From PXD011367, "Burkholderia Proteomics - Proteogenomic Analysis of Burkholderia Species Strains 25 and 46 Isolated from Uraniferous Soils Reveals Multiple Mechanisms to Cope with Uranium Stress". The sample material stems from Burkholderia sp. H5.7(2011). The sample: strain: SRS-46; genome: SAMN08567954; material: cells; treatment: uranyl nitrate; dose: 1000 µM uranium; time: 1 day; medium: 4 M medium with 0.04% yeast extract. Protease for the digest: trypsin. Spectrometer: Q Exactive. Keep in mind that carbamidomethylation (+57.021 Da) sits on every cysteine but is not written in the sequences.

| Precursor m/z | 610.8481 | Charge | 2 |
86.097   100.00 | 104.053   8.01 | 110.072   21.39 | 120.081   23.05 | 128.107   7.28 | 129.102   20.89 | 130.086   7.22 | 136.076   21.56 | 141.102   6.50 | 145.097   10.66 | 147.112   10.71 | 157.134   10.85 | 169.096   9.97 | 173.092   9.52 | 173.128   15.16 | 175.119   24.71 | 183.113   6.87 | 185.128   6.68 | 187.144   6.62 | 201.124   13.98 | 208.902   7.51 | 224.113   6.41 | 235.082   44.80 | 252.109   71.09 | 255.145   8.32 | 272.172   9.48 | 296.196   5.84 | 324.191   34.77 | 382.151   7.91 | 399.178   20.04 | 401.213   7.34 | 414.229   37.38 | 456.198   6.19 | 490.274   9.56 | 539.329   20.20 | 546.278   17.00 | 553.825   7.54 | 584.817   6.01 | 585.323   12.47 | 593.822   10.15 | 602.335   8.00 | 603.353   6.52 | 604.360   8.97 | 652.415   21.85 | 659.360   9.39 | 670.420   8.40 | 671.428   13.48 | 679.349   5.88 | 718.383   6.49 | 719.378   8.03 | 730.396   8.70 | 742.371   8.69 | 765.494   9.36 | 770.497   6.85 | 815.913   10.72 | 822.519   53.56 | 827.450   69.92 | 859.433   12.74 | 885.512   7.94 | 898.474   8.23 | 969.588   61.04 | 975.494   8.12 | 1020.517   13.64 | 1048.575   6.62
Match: NHFGIIGPIPR
Match confidence: 99%
Modified residues: none; Precursor mass error: -0.8 ppm; Bonds covered: 8 of 10; Neutral mass: 1219.682 Da; Residues whose order the peaks leave open: G7-I9
Annotated peaks:
  86.097 L/I immonium
  252.109 b2
  969.588 y9
  822.519 y8
  235.082 b2-NH3
  175.119 y1
  120.081 F immonium
  652.415 y6
  110.072 H immonium
  539.329 y5
  399.178 b3
  272.172 y2
  765.494 y7
  255.145 y2-NH3
  602.335 precursor-NH3^2
  382.151 b3-NH3
  553.825 y10^2
  224.113 a2
  456.198 b4